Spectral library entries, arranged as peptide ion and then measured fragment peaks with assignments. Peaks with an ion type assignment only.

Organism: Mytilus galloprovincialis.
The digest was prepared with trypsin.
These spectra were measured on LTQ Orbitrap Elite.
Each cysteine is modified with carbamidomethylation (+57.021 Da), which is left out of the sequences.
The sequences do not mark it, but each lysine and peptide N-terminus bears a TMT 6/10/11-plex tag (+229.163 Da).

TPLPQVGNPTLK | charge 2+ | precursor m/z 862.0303
230.170,100 [cleaved tag]
687.459,75 [y4]
331.218,58 [b1]
303.222,44 [a1]
541.354,38 [b3]
376.276,32 [y1]
513.359,30 [a3]
858.524,25 [y6]
1182.703,24 [y9]
489.359,20 [y2]
766.465,15 [b5]
325.187,15 [internal PQV]
496.251,14 [internal PQVGN]
957.590,13 [y7]
801.502,10 [y5]
1036.599,8 [b8]
738.472,8 [a5]
382.208,7 [internal PQVG]
590.407,6 [y3]
428.270,6 [b2]
436.255,6 [internal PLPQ]
1392.837,5 [y11]
1068.624,4 [y8-NH3]
669.450,4 [y4-H2O]
922.550,4 [b7]
1085.652,4 [y8]
865.536,3 [b6]
784.475,3 [y5-NH3]
1165.670,3 [y9-NH3]
ID confidence: secure

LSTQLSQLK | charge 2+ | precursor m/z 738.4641
230.170,100 [cleaved tag]
659.392,32 [b4]
376.275,27 [y1]
315.259,25 [a1]
343.254,25 [b1]
704.450,22 [y4]
430.285,17 [b2]
772.476,17 [b5]
1475.922,16 [precursor]
489.359,15 [y2]
531.334,14 [b3]
817.534,12 [y5]
631.396,11 [a4]
1133.670,11 [y8]
617.417,11 [y3]
987.567,11 [b7]
859.508,9 [b6]
503.338,9 [a3]
744.482,8 [a5]
959.572,6 [a7]
402.290,5 [a2]
600.390,5 [y3-NH3]
1100.652,4 [b8]
317.146,4 [internal STQ]
945.592,4 [y6]
1046.641,4 [y7]
831.511,4 [a6]
299.135,4 [internal STQ-H2O]
841.495,4 [b6-H2O]
101.070,4 [imm(Q)]
969.555,4 [b7-H2O]
928.558,3 [y6-NH3]
430.229,3 [internal STQL]
641.381,3 [b4-H2O]
513.326,3 [b3-H2O]
311.172,2 [internal QLS-H2O]
329.181,2 [internal QLS]
ID confidence: secure

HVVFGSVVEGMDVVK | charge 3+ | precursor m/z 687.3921
230.170,100 [cleaved tag]
376.275,73 [y1]
466.297,71 [b2]
565.365,70 [b3]
475.343,63 [y2]
838.475,45 [b6-H2O]
367.228,45 [b1]
856.488,42 [b6]
689.438,30 [y4]
110.071,22 [imm(H)]
120.080,21 [imm(F)]
877.493,18 [y6]
574.410,17 [y3]
712.431,17 [b4]
769.453,16 [b5]
419.742,16 [b6-H2O^2+]
955.555,14 [b7]
828.488,14 [a6]
684.442,10 [a4]
1054.616,9 [b8]
937.537,8 [b7-H2O]
201.123,6 [internal VE-CO]
438.299,6 [a2]
229.117,6 [internal VE]
469.276,6 [b7-H2O^2+]
356.720,6 [b4^2+]
433.137,6 [internal EGMD]
286.139,6 [internal VEG]
820.475,6 [y5]
187.107,5 [internal SV]
104.052,5 [imm(M)]
ID confidence: secure